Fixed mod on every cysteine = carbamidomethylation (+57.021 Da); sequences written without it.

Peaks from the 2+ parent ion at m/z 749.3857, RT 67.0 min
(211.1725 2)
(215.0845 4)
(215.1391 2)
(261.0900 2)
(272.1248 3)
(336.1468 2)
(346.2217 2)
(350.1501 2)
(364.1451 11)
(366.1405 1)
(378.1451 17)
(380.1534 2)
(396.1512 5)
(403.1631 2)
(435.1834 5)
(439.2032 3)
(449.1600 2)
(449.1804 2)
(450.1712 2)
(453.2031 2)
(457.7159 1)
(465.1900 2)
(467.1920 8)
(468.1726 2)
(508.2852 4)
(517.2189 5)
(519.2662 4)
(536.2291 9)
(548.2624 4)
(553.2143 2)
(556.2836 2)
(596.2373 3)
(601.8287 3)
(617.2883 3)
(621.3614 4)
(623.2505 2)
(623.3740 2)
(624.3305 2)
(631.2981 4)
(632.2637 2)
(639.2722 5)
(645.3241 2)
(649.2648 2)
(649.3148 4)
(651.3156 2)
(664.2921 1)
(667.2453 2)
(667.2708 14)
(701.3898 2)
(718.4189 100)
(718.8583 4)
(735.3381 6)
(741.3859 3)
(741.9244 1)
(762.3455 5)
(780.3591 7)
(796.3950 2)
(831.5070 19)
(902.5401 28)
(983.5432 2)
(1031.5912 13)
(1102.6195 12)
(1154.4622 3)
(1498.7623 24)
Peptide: MTYAEALPLYGLR (99%)
Mods: none; Chemical formula: C69H108N16O19S; Calculated mass: 1496.7697 Da; Explained intensity: 68%; Bond coverage: 7 of 12
Annotation:
| m/z | ion |
|---|---|
| 215.0845 | b2-H2O |
| 272.1248 | int(AEA) |
| 364.1451 | int(YAE) |
| 378.1451 | b3-H2O |
| 396.1512 | b3 |
| 435.1834 | int(YAEA) |
| 449.1804 | b4-H2O |
| 467.1920 | b4 |
| 508.2852 | y4 |
| 596.2373 | b5 |
| 621.3614 | y5 |
| 624.3305 | y11-H2O²⁺ |
| 639.2722 | a6 |
| 649.2648 | b6-H2O |
| 667.2708 | b6 |
| 701.3898 | y6-NH3 |
| 718.4189 | y6 |
| 762.3455 | b7-H2O |
| 780.3591 | b7 |
| 831.5070 | y7 |
| 902.5401 | y8 |
| 1031.5912 | y9 |
| 1102.6195 | y10 |

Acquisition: Protein cleavage by trypsin.